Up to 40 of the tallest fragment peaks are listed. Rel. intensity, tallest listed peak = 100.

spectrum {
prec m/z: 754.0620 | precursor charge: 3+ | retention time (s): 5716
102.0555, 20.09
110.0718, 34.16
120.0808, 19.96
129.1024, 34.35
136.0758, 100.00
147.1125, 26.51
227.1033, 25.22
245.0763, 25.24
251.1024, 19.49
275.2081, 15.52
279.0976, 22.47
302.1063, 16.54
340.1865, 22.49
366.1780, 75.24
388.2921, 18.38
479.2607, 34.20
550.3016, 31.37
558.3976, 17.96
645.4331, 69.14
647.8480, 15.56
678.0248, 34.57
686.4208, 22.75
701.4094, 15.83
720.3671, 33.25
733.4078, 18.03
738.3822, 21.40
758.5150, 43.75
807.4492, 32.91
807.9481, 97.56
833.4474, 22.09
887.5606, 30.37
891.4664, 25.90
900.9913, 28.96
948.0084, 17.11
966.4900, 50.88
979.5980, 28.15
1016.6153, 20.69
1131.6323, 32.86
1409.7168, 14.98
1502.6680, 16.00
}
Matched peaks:
147.11,y1
275.21,y2
388.29,y3
558.40,y5
645.43,y6
758.52,y7
887.56,y8
1016.62,y9
1131.63,y10
647.85,y11^2+
1409.72,y12
891.47,y16^2+
948.01,y17^2+
678.02,y18^3+
366.18,b3
479.26,b4
550.30,b5
738.38,b7
966.49,b9
1502.67,b13
129.10,y1-H2O
720.37,b7-H2O
833.45,b8-H2O
245.08,internal-DE
251.10,internal-DY-CO
279.10,internal-DY
102.06,immonium E
110.07,immonium H
136.08,immonium Y
Putative peptide: DLHLASTIDYDEEISAVLKK - firm
Monoisotopic mass: 2259.1634 Da
Error: +0.3 ppm
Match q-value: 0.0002
Neutral mass: 2259.164 Da
Residues whose order the peaks leave open: D1-L2, S6-T7, A16-V17

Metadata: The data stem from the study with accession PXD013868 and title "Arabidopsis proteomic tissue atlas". Organism of origin: Arabidopsis thaliana. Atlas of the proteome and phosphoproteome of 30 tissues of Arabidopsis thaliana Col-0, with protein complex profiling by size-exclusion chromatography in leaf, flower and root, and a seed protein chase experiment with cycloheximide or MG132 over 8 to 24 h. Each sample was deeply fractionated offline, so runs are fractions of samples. Sample details: strain: Columbia-0; genotype: wild type. The sample was digested using trypsin. For these measurements the instrument was Q Exactive HF and fragmentation was done by HCD.